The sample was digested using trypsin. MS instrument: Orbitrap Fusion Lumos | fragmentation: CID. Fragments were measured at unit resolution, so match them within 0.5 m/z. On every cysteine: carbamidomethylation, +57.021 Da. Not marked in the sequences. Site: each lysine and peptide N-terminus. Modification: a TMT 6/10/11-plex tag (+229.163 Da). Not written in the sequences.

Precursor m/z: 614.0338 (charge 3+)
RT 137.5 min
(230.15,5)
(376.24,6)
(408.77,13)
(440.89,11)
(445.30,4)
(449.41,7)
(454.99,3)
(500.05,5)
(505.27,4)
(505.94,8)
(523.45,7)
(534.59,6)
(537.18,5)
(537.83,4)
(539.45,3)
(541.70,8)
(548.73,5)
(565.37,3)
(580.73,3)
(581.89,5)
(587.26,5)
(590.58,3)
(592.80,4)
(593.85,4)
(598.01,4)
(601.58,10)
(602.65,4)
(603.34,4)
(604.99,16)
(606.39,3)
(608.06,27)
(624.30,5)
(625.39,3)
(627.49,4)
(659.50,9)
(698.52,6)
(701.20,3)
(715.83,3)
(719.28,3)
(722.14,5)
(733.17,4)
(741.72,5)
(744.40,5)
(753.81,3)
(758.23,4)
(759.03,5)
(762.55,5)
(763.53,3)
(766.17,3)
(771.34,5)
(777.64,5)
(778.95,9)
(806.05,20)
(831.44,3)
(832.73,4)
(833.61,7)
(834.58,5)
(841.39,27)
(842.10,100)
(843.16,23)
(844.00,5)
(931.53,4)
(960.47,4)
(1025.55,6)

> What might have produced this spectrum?
SQWLSEKFK 99%

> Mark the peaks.
376.24: y1; 523.45: y2; 440.89: y3++; 698.52: y7++; 762.55: y8++; 445.30: b2; 744.40: b4; 831.44: b5; 960.47: b6; 659.50: b7++; 603.34: a3; 608.06: p-H2O+++

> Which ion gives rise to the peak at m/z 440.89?
m/z 440.89 represents y3++, namely the last 3 residues (KFK), charge 2+.

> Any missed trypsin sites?
Missed sites: 1, after K7.

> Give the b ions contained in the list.
b2, b4, b5, b6 and b7.

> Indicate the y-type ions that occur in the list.
y1, y2, y3, y7 and y8.